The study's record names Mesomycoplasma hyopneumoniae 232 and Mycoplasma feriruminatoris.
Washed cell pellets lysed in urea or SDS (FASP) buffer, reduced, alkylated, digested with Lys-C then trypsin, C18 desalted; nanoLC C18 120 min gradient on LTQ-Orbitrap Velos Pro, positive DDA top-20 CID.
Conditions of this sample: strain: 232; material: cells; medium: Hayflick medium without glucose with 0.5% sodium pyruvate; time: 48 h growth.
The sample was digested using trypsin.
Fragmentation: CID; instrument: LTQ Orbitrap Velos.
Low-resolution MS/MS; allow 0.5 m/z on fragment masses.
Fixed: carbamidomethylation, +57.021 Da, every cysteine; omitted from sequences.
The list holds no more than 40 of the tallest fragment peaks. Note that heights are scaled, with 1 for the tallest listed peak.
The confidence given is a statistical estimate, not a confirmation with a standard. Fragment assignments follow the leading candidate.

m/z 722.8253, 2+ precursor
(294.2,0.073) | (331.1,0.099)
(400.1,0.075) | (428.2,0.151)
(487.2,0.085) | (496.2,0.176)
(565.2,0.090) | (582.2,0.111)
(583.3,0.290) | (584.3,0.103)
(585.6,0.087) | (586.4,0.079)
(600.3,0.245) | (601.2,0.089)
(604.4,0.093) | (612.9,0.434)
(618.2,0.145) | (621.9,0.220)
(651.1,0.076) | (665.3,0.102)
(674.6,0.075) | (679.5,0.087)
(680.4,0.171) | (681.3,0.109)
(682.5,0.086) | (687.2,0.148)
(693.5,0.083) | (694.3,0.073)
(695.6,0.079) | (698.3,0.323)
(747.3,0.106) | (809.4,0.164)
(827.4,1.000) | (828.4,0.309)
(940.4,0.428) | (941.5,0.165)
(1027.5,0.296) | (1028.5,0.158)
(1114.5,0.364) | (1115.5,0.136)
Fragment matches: {"y(2)": 294.2, "b(3)": 331.1, "b(4)-H2O": 400.1, "b(5)-H2O": 487.2, "y(4)": 496.2, "y(5)-H2O": 565.2, "y(5)": 583.3, "y(5) isotope": 584.3, "b(6)-H2O": 600.3, "y(11)-H2O^2+": 612.9, "b(6)": 618.2, "y(11)^2+": 621.9, "y(12)^2+": 679.5, "y(6)": 698.3, "b(7)": 747.3, "y(7)-H2O": 809.4, "y(7)": 827.4, "y(7) isotope": 828.4, "y(8)": 940.4, "y(8) isotope": 941.5, "y(9)": 1027.5, "y(9) isotope": 1028.5, "y(10)": 1114.5, "y(10) isotope": 1115.5}
Peptide: SDQSSLEN[+0.9840]STTFK 0.98
Modifications: deamidation on N8
Elemental formula: C59H93N15O27
Calculated monoisotopic mass: 1443.6365 Da
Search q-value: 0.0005
Neutral mass: 1443.636 Da
Order not fixed by the main ion series: F12-K13